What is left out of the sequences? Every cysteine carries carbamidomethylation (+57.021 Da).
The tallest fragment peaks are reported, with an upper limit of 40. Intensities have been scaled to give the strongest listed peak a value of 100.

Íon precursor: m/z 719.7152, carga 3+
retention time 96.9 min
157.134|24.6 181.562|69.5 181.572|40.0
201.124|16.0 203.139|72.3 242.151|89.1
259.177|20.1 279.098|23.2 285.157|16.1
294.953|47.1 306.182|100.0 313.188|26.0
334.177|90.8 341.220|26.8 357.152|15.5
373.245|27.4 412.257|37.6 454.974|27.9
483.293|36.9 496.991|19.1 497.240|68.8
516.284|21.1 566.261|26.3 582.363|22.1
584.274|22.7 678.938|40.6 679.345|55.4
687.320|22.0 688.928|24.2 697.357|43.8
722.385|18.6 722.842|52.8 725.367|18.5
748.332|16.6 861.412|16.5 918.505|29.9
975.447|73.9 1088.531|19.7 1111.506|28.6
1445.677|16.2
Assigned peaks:
203.139,y2
373.245,y3
334.177,b2
497.240,b3
584.274,b4
697.357,b5
975.447,b7
1088.531,b8
687.320,b11²⁺
722.842,b12²⁺
722.385,y14-NH3²⁺
566.261,b4-H2O
679.345,b5-H2O
306.182,a2
201.124,SI internal
242.151,AK[Acetyl] internal
279.098,YD internal
285.157,LGN internal
313.188,AK[Acetyl]A internal
341.220,AVGL internal
357.152,GNNA internal
412.257,GLAK[Acetyl] internal
Putative peptide: K[Acetyl]YYSIYDLGNNAVGLAK[Acetyl]AI - probable
Mods: acetylation on K1 and acetylation on K17
Elemental formula: C100H153N23O30
Calculated mass: 2156.1154 Da
Share of listed intensity explained: 65%
Backbone bonds with an ion: 10 of 18
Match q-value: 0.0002
Species: Saccharomyces cerevisiae
Observed mass: 2156.124 Da
Residues whose order the peaks leave open: K1-Y2, Y6-D7, G9-N11, V13-A16, A18-I19

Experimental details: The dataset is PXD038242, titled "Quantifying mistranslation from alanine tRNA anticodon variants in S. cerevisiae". Species: Saccharomyces cerevisiae. Bead-beating lysis, reduction/alkylation, LysC digestion (or Sulfo-NHS acetylation plus trypsin for Lys variants), C18 stage-tip desalting; C18 nanoLC 95-min gradient, Orbitrap Eclipse data-dependent HCD MS/MS. Conditions of this sample: material: cells; medium: medium lacking leucine and uracil. Proteins were proteolysed with trypsin. Measured on Orbitrap Eclipse (HCD).